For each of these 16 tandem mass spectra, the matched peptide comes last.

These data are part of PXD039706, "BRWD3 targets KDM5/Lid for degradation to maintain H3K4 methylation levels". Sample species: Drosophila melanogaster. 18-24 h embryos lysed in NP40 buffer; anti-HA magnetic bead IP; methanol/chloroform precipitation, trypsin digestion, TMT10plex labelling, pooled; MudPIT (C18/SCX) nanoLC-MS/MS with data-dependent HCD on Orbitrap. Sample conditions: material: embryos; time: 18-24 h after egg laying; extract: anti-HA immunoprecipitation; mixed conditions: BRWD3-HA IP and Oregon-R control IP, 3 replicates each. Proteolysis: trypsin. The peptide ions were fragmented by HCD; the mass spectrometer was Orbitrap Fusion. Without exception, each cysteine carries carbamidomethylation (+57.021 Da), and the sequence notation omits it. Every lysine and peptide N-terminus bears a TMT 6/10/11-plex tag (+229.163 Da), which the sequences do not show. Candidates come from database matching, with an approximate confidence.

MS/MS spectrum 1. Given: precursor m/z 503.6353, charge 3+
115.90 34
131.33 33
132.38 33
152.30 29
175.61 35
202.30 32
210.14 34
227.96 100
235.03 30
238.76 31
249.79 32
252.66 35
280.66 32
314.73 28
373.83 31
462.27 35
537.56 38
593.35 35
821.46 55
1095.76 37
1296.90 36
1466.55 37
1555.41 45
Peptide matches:
1. SYLLDLLSSIR - probable
Modifications: only the fixed ones; Theoretical neutral mass: 1507.8813 Da; Precursor mass error: +1.8 ppm; Share of listed intensity explained: 14%; Neutral mass: 1507.884 Da
Interpreted peaks:
821.46 → b5
462.27 → y4
593.35 → b3

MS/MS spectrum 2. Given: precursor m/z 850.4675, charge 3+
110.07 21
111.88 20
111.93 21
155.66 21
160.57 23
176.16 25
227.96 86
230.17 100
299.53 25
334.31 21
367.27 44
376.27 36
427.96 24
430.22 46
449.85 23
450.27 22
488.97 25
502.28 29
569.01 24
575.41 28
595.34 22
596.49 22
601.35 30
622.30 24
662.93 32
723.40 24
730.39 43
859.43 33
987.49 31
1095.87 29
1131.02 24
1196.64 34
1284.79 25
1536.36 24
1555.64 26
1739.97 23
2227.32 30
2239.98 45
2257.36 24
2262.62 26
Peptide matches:
1. NASVEEQLLEETEDKK - probable
Modifications: only the fixed ones; Theoretical neutral mass: 2548.3841 Da; Precursor mass error: -1.3 ppm; Share of listed intensity explained: 33%; Neutral mass: 2548.381 Da
Interpreted peaks:
230.17 → cleaved tag
367.27 → y2++
730.39 → b5
376.27 → y1
1196.64 → b9-NH3
859.43 → b6
987.49 → b7
601.35 → b4
502.28 → b3
595.34 → y6-H2O++

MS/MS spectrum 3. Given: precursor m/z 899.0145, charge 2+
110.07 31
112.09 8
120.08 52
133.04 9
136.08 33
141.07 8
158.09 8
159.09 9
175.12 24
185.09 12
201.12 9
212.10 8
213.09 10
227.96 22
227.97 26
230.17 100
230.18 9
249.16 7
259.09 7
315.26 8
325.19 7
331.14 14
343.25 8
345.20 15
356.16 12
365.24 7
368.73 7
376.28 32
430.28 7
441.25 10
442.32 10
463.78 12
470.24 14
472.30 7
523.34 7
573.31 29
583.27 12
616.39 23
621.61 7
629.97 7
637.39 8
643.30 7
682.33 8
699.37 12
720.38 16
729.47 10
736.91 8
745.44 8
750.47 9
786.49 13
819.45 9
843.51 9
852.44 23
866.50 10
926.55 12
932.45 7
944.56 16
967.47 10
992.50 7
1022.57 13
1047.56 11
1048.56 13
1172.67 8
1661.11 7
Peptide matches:
1. DLDFVIDINFK - confident
Modifications: only the fixed ones; Theoretical neutral mass: 1796.0126 Da; Precursor mass error: +1.0 ppm; Share of listed intensity explained: 34%; Neutral mass: 1796.014 Da
Interpreted peaks:
230.17 → cleaved tag
120.08 → F immonium
376.28 → y1
573.31 → b3
720.38 → b4
345.20 → b1
1048.56 → b7 M+1
1047.56 → b7
819.45 → b5
750.47 → y4
637.39 → y3
430.28 → a2
523.34 → y2

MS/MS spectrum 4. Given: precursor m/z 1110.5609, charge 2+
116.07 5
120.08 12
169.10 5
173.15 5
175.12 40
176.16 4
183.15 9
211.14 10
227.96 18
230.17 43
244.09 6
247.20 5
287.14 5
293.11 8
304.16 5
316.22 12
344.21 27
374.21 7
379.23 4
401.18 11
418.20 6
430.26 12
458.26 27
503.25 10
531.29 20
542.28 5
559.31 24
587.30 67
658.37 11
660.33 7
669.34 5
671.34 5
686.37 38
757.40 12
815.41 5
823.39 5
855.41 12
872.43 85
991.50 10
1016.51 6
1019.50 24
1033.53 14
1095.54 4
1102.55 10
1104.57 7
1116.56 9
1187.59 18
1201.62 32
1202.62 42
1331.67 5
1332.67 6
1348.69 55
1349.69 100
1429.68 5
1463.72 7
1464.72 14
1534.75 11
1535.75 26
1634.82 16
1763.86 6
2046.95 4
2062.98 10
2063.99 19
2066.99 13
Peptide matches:
1. NNEVADFPAPIYELNER - confident
Modifications: only the fixed ones; Theoretical neutral mass: 2219.1062 Da; Precursor mass error: +0.5 ppm; Share of listed intensity explained: 74%; Neutral mass: 2219.107 Da
Interpreted peaks:
872.43 → b6
587.30 → b3
1348.69 → y11
230.17 → cleaved tag
1202.62 → y10 M+1
175.12 → y1
686.37 → b4
1201.62 → y10
344.21 → b1
458.26 → b2
1019.50 → b7
559.31 → a3
531.29 → y4
1187.59 → b9
1033.53 → y8
855.41 → b6-NH3
430.26 → a2
120.08 → F immonium
316.22 → a1
757.40 → b5
658.37 → a4
401.18 → y3-NH3
1534.75 → y13
991.50 → a7
211.14 → internal PI
503.25 → internal PIYE
183.15 → internal PI-CO
1116.56 → b8
293.11 → internal YE
374.21 → internal PIY
660.33 → y5
1463.72 → y12
1104.57 → y9
418.20 → y3
244.09 → internal NE
1332.67 → y11-NH3 M+1
1016.51 → y8-NH3
823.39 → y6
1331.67 → y11-NH3
287.14 → y2-NH3
669.34 → b4-NH3
671.34 → internal PAPIYE
304.16 → y2
169.10 → internal PA
379.23 → internal PAPI

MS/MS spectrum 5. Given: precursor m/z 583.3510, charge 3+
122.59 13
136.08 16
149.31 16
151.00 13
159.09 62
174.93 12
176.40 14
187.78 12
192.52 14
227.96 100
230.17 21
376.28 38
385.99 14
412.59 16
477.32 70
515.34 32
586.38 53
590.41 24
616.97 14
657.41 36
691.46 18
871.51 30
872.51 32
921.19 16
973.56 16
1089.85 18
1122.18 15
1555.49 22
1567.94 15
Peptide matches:
1. ATLAAVDWTLTK - confident
Modifications: only the fixed ones; Theoretical neutral mass: 1747.0286 Da; Precursor mass error: +1.5 ppm; Share of listed intensity explained: 54%; Neutral mass: 1747.031 Da
Interpreted peaks:
477.32 → y2
159.09 → W immonium
586.38 → b4
376.28 → y1
657.41 → b5
872.51 → b7 M+1
515.34 → b3
871.51 → b7
590.41 → y3
230.17 → cleaved tag
691.46 → y4

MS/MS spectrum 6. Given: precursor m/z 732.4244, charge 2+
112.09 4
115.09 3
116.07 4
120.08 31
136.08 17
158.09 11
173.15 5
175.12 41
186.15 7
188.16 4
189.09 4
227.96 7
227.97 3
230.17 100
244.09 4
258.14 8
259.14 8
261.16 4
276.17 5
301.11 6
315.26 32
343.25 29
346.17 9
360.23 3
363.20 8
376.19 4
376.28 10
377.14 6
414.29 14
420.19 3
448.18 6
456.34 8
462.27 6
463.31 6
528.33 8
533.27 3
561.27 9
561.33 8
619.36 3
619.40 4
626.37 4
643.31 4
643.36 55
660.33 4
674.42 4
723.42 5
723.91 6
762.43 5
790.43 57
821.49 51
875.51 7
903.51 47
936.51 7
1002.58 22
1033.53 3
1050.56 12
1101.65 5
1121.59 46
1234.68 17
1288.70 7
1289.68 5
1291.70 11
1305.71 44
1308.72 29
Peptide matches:
1. IANDFIVVSTR - confident
Modifications: only the fixed ones; Theoretical neutral mass: 1462.8347 Da; Precursor mass error: -0.3 ppm; Share of listed intensity explained: 74%; Neutral mass: 1462.834 Da
Interpreted peaks:
230.17 → cleaved tag
790.43 → b5
643.36 → b4
821.49 → y7
903.51 → b6
1121.59 → y10
175.12 → y1
315.26 → a1
120.08 → F immonium
343.25 → b1
1002.58 → b7
414.29 → b2
1050.56 → y9
158.09 → y1-NH3
346.17 → y3-NH3
363.20 → y3
561.33 → y5
528.33 → b3
259.14 → y2-NH3
875.51 → a6
936.51 → y8
723.91 → prec-NH3++
462.27 → y4
448.18 → internal ANDF
301.11 → internal AND
377.14 → internal NDF
276.17 → y2
723.42 → prec-H2O++
1101.65 → b8
762.43 → a5
189.09 → internal ST
261.16 → internal FI
376.19 → internal DFI
112.09 → R-NH3 immonium
674.42 → y6
1033.53 → y9-NH3
360.23 → internal FIV

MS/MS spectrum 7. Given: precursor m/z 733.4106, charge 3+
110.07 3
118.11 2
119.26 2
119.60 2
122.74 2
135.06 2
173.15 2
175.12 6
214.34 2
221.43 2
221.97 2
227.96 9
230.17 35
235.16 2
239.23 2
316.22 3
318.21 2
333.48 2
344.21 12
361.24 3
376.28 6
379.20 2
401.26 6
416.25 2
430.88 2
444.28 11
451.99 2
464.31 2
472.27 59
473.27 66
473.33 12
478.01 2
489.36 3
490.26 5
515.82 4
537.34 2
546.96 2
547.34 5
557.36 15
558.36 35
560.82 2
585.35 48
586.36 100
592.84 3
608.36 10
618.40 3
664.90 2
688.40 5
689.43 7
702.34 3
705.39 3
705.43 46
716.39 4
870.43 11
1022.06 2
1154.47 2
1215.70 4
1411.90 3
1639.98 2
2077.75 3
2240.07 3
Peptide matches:
1. VKDQTANIPAPDSLDR - probable
Modifications: only the fixed ones; Theoretical neutral mass: 2197.2108 Da; Precursor mass error: -0.4 ppm; Share of listed intensity explained: 14%; Neutral mass: 2197.210 Da
Interpreted peaks:
230.17 → cleaved tag
870.43 → y8
608.36 → b7++
401.26 → b3++
175.12 → y1
490.26 → y4
515.82 → b5++
1215.70 → b7
702.34 → y6
664.90 → b8++

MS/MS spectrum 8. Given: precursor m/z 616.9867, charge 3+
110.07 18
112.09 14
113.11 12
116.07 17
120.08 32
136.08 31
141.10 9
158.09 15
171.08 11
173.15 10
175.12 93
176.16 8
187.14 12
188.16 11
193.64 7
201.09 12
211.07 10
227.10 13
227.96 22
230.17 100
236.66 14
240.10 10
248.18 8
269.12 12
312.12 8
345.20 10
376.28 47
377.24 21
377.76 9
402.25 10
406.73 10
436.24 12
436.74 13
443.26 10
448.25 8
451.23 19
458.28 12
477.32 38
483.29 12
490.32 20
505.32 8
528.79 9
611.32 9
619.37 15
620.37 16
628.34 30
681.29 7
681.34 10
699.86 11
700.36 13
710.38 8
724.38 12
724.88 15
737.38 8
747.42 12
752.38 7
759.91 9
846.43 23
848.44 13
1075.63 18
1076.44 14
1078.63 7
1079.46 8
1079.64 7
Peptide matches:
1. RNPTNTAALDDFER - probable
Modifications: only the fixed ones; Theoretical neutral mass: 1847.9329 Da; Precursor mass error: +2.9 ppm; Share of listed intensity explained: 32%; Neutral mass: 1847.938 Da
Interpreted peaks:
230.17 → cleaved tag
175.12 → y1
120.08 → F immonium
451.23 → y3
158.09 → y1-NH3
112.09 → R-NH3 immonium
700.36 → b11++ M+1
483.29 → b2-NH3
699.86 → b11++
406.73 → b5++
448.25 → b6-H2O++
193.64 → b1++
681.29 → y5

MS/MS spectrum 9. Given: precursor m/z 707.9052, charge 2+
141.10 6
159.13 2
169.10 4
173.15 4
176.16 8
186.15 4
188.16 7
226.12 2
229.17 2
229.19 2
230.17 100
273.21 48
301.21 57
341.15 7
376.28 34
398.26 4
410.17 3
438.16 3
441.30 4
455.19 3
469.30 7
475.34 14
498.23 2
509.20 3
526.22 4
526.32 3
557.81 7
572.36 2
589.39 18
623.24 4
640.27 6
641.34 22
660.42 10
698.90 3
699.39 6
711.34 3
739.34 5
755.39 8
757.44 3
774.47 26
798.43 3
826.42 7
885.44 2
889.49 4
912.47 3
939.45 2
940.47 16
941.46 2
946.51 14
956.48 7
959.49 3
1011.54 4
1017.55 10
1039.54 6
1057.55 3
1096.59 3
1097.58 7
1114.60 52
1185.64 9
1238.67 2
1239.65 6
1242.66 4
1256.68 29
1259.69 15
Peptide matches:
1. APAGDNANVK - confident
Modifications: only the fixed ones; Theoretical neutral mass: 1413.7982 Da; Precursor mass error: -1.6 ppm; Share of listed intensity explained: 79%; Neutral mass: 1413.796 Da
Interpreted peaks:
230.17 → cleaved tag
301.21 → b1
1114.60 → y9
273.21 → a1
376.28 → y1
774.47 → y5
641.34 → b5
589.39 → y3
940.47 → b8
475.34 → y2
946.51 → y7
660.42 → y4
1017.55 → y8
755.39 → b6
341.15 → internal PAGD
557.81 → y9++
469.30 → b3
1097.58 → y9-NH3
826.42 → b7
1039.54 → b9
141.10 → internal PA-CO
699.39 → prec-NH3++
169.10 → internal PA
1011.54 → a9
889.49 → y6
526.22 → internal PAGDNA
398.26 → b2
441.30 → a3
798.43 → a7
757.44 → y5-NH3
526.32 → b4
912.47 → a8
1096.59 → y9-H2O
455.19 → internal PAGDN
698.90 → prec-H2O++
226.12 → internal PAG
572.36 → y3-NH3

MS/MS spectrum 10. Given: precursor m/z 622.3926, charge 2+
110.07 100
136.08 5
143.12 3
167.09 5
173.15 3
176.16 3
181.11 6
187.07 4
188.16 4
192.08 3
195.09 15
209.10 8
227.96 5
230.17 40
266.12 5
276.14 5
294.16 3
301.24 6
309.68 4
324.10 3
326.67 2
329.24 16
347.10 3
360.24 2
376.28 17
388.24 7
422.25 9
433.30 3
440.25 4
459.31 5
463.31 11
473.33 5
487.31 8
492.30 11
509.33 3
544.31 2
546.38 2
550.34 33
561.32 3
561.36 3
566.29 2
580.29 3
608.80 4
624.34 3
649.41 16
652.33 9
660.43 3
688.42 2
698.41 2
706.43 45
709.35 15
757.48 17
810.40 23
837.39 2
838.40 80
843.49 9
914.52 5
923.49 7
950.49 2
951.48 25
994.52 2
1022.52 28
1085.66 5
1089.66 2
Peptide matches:
1. GTVPNLGK - probable
Modifications: only the fixed ones; Theoretical neutral mass: 1242.7702 Da; Precursor mass error: +0.4 ppm; Share of listed intensity explained: 15%; Neutral mass: 1242.771 Da
Interpreted peaks:
230.17 → cleaved tag
757.48 → y5
376.28 → y1
487.31 → b3
388.24 → b2
459.31 → a3
433.30 → y2
660.43 → y4
360.24 → a2
698.41 → b5
546.38 → y3

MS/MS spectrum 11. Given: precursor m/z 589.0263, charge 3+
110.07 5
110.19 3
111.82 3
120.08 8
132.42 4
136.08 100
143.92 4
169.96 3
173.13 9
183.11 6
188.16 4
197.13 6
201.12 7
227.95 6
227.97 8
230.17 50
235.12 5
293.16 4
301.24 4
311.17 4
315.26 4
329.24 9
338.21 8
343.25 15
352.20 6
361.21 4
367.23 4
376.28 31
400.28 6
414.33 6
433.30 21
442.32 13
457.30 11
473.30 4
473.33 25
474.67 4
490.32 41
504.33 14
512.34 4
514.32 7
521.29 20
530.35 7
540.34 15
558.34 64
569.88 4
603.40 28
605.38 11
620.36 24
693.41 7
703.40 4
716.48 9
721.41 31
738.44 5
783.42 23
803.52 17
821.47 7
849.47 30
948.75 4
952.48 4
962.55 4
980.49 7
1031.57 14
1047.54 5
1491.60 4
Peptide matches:
1. VAGTYQISLLNK - confident
Modifications: only the fixed ones; Theoretical neutral mass: 1764.0551 Da; Precursor mass error: +1.1 ppm; Share of listed intensity explained: 63%; Neutral mass: 1764.057 Da
Interpreted peaks:
136.08 → Y immonium
558.34 → b4
230.17 → cleaved tag
490.32 → y2
721.41 → b5
376.28 → y1
849.47 → b6
603.40 → y3
803.52 → y5
540.34 → b4-H2O
1031.57 → b8-H2O
457.30 → b3
716.48 → y4
173.13 → internal IS-CO
329.24 → b1
530.35 → a4
514.32 → y7-NH3++
201.12 → internal IS
693.41 → a5
821.47 → a6
400.28 → b2
183.11 → internal IS-H2O
473.30 → y2-NH3
703.40 → b5-H2O
301.24 → a1
962.55 → b7

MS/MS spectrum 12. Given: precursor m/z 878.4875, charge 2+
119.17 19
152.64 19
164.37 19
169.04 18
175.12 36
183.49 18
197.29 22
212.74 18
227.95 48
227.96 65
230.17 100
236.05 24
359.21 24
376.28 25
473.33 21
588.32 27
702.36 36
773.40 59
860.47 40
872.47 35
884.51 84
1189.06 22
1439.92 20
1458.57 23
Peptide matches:
1. ETAGNAVPYTFK - confident
Modifications: only the fixed ones; Theoretical neutral mass: 1754.9609 Da; Precursor mass error: -0.2 ppm; Share of listed intensity explained: 47%; Neutral mass: 1754.960 Da
Interpreted peaks:
230.17 → cleaved tag
884.51 → y5
773.40 → b6
702.36 → b5
872.47 → b7
588.32 → b4
376.28 → y1
359.21 → b1

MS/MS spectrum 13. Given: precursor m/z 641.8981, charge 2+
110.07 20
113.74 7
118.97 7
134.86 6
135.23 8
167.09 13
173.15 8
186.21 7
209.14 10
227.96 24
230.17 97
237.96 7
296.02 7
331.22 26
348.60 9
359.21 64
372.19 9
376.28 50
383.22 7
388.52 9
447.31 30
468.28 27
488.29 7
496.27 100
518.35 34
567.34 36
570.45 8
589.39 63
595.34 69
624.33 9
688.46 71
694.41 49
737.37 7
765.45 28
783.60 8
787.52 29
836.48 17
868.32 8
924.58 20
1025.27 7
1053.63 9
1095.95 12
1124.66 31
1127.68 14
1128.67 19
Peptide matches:
1. EHVVAAAK - confident
Modifications: only the fixed ones; Theoretical neutral mass: 1281.7811 Da; Precursor mass error: +0.5 ppm; Share of listed intensity explained: 76%; Neutral mass: 1281.782 Da
Interpreted peaks:
496.27 → b2
230.17 → cleaved tag
688.46 → y5
595.34 → b3
359.21 → b1
589.39 → y4
376.28 → y1
694.41 → b4
567.34 → a3
518.35 → y3
447.31 → y2
787.52 → y6
765.45 → b5
468.28 → a2
331.22 → a1
924.58 → y7
110.07 → H immonium
836.48 → b6
383.22 → b5++

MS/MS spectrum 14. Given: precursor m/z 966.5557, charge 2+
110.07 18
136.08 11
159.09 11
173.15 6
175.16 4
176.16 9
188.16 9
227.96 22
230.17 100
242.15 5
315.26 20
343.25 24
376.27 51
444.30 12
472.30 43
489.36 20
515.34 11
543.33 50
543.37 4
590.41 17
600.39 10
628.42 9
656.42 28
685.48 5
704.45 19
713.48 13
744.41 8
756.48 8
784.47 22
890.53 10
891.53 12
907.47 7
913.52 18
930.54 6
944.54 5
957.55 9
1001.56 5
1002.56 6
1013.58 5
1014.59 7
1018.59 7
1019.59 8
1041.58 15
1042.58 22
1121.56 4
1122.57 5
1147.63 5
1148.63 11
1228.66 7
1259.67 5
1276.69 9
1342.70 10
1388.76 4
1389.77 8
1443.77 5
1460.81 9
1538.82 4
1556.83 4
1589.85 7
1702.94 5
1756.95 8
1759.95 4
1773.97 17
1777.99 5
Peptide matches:
1. LEALQEQWNTLK via the M+1 peak - probable
Modifications: only the fixed ones; Theoretical neutral mass: 1930.0930 Da; Share of listed intensity explained: 70%; Neutral mass: 1931.097 Da (M+1 peak)
Interpreted peaks:
230.17 → cleaved tag
376.27 → y1
543.33 → b3
472.30 → b2
656.42 → b4
343.25 → b1
784.47 → b5
1042.58 → b7 M+1
489.36 → y2
315.26 → a1
704.45 → y4
913.52 → b6
590.41 → y3
1041.58 → b7
444.30 → a2
891.53 → y5 M+1
159.09 → W immonium
1148.63 → y7 M+1
515.34 → a3
890.53 → y5
628.42 → a4
756.48 → a5
1019.59 → y6 M+1
1389.77 → y9 M+1
1018.59 → y6
1014.59 → a7 M+1
1002.56 → y6-NH3 M+1
1013.58 → a7
242.15 → internal LQ
1001.56 → y6-NH3
1147.63 → y7
1388.76 → y9

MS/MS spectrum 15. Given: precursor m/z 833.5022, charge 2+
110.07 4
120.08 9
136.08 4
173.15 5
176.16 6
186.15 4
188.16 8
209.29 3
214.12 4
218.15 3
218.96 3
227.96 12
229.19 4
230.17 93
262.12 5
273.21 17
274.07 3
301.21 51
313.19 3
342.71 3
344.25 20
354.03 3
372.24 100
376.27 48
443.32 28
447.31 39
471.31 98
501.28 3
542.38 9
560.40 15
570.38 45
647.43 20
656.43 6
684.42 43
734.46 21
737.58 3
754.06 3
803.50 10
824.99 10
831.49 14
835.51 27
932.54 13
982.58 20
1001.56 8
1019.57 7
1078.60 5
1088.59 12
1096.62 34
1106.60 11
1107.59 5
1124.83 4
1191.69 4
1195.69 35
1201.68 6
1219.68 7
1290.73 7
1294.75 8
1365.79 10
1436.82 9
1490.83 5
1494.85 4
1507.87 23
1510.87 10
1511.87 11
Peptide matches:
1. AAVVNFTSSLAK - confident
Modifications: only the fixed ones; Theoretical neutral mass: 1664.9867 Da; Precursor mass error: +1.9 ppm; Share of listed intensity explained: 86%; Neutral mass: 1664.990 Da
Interpreted peaks:
372.24 → b2
471.31 → b3
230.17 → cleaved tag
301.21 → b1
376.27 → y1
570.38 → b4
684.42 → b5
447.31 → y2
1195.69 → y9
1096.62 → y8
443.32 → a3
835.51 → y6
734.46 → y5
344.25 → a2
982.58 → y7
647.43 → y4
273.21 → a1
560.40 → y3
831.49 → b6
932.54 → b7
1088.59 → b9-H2O
1106.60 → b9
1365.79 → y11
803.50 → a6
824.99 → prec-NH3++
542.38 → y3-H2O
120.08 → F immonium
1001.56 → b8-H2O
1294.75 → y10
1019.57 → b8
1219.68 → b10
1290.73 → b11
656.43 → a5
1201.68 → b10-H2O
262.12 → internal NF
1078.60 → y8-H2O
214.12 → internal VN
1191.69 → a10
313.19 → internal VVN

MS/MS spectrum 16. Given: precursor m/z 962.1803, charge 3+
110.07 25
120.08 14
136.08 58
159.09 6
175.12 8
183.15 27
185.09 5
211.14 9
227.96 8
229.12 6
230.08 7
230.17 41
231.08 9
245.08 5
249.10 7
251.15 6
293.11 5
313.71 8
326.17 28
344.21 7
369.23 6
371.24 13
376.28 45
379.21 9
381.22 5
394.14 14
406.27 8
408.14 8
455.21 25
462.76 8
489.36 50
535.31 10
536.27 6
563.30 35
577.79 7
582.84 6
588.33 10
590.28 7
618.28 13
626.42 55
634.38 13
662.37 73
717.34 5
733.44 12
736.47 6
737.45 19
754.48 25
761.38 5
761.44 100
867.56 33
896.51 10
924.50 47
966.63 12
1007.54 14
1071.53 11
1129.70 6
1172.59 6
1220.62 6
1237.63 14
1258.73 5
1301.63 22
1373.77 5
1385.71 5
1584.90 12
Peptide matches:
1. GFEVVYM[Oxidation]TEPIDEYVIQHLK - confident
Modifications: oxidation on M7; Theoretical neutral mass: 2883.5134 Da; Precursor mass error: +2.0 ppm; Share of listed intensity explained: 85%; Neutral mass: 2883.519 Da
Interpreted peaks:
761.44 → b5
662.37 → b4
136.08 → Y immonium
626.42 → y3
489.36 → y2
924.50 → b6
376.28 → y1
230.17 → cleaved tag
563.30 → b3
867.56 → y5
326.17 → internal PID
183.15 → internal PI-CO
110.07 → H immonium
754.48 → y4
455.21 → internal EPID
1301.63 → b9
737.45 → y4-NH3
1237.63 → b9-CH4SO
1007.54 → b7-CH4SO
120.08 → F immonium
618.28 → internal PIDEY
634.38 → a4
733.44 → a5
966.63 → y6
1071.53 → b7
896.51 → a6
535.31 → a3
211.14 → internal PI
379.21 → internal IQH
406.27 → a2
313.71 → y3++
408.14 → internal DEY
1129.70 → y7
736.47 → y4-H2O
1172.59 → b8
229.12 → internal EV
251.15 → internal HL
369.23 → y4-NH3++
717.34 → internal PIDEYV
1373.77 → y9
1258.73 → y8
245.08 → internal DE
293.11 → internal EY